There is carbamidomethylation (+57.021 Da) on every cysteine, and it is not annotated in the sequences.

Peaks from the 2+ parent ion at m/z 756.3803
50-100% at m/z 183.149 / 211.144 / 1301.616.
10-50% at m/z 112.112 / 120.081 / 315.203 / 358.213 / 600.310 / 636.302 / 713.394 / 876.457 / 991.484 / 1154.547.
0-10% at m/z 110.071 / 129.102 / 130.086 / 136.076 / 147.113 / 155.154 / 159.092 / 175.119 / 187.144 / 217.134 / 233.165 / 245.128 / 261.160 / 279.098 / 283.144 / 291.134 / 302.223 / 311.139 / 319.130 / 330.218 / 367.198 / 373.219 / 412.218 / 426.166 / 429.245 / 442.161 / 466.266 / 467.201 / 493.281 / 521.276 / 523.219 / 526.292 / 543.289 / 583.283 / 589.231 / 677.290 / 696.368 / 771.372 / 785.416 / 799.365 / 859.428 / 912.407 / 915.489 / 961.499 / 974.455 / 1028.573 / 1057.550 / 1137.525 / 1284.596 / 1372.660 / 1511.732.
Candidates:
  [+26.0157]-LAFYDYIGNNPAK | highly likely
Calculated mass: 1510.7456 Da
Precursor error: +0.3 ppm
Intensity explained: 89%
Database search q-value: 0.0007
From protein: Photosystem II CP47 reaction center protein (psbB, Q3C1K3)
Protein positions: 309-321
Order taken from the database: P11-A12
Peak assignments:
211.144  b2+
183.149  a2+
1301.616  y11+
1154.547  y10+
991.484  y9+
600.310  y6+
358.213  b3+
876.457  y8+
636.302  b5+
713.394  y7+
315.203  y3+
112.112  a1+
120.081  immonium F
136.076  immonium Y
426.166  int. FYD
429.245  y4+
283.144  int. FY-CO
147.113  y1+
493.281  a4+
543.289  y5+
799.365  b6+
1137.525  y10-NH3+
1284.596  y11-NH3+
129.102  y1-H2O+
583.283  y6-NH3+
771.372  a6+
974.455  y9-NH3+
442.161  int. YDY
412.218  y4-NH3+
696.368  y7-NH3+
521.276  b4+
859.428  y8-NH3+
279.098  int. YD
330.218  a3+
589.231  int. FYDY
130.086  y1-NH3+
1372.660  y12+
311.139  int. FY

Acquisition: The sample was prepared from Nicotiana benthamiana. Sample conditions: material: leaf nuclear fractions and isolated Cajal bodies; extract: fluorescence-activated sorted nuclei and particles, crosslink reversed; method: label-free, Orbitrap Exploris 480, top20 HCD; pooled peak list. Protein cleavage by trypsin. The software merged each recognised isotope cluster into one peak at charge 1.